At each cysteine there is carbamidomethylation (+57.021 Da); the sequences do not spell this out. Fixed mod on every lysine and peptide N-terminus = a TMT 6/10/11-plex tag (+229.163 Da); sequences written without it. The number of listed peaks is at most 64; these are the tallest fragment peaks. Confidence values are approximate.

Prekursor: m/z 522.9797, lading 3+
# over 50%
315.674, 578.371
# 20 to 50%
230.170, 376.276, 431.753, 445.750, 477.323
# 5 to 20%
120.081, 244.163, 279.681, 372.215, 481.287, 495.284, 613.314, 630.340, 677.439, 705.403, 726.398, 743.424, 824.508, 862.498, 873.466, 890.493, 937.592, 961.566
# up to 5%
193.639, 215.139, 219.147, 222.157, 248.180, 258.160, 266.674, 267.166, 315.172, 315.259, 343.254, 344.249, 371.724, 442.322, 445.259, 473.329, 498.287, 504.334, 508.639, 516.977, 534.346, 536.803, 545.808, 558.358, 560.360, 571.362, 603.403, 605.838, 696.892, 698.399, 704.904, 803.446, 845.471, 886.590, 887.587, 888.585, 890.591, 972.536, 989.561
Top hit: REDLFVTTK 0.99
Formula: C65[13C]8H121N15[15N]2O20
Mass error: -0.6 ppm
Matched intensity: 76%
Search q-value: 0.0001
Measured neutral mass: 1565.917 Da
Order taken from the database: none
Interpreted peaks: {"120.081": "imm F", "193.639": "b_1^2", "230.170": "whole tag", "258.160": "b_2^2", "315.674": "b_3^2", "372.215": "b_4^2", "376.276": "y_1", "445.750": "b_5^2", "477.323": "y_2", "495.284": "b_6^2", "498.287": "b_2-NH3", "516.977": "prec-H2O^3", "536.803": "b_7-H2O^2", "545.808": "b_7^2", "560.360": "y_3-H2O", "578.371": "y_3", "613.314": "b_3-NH3", "630.340": "b_3", "677.439": "y_4", "726.398": "b_4-NH3", "743.424": "b_4", "824.508": "y_5", "862.498": "a_5", "873.466": "b_5-NH3", "890.493": "b_5", "937.592": "y_6", "961.566": "a_6", "972.536": "b_6-NH3", "989.561": "b_6"}

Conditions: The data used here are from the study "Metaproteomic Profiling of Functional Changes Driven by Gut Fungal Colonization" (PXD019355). In terms of species, the sample is from Mus musculus. Experimental condition: material: jejunal tissue. Digest: trypsin. Fragment spectra were generated by HCD and measured on Orbitrap Fusion Lumos.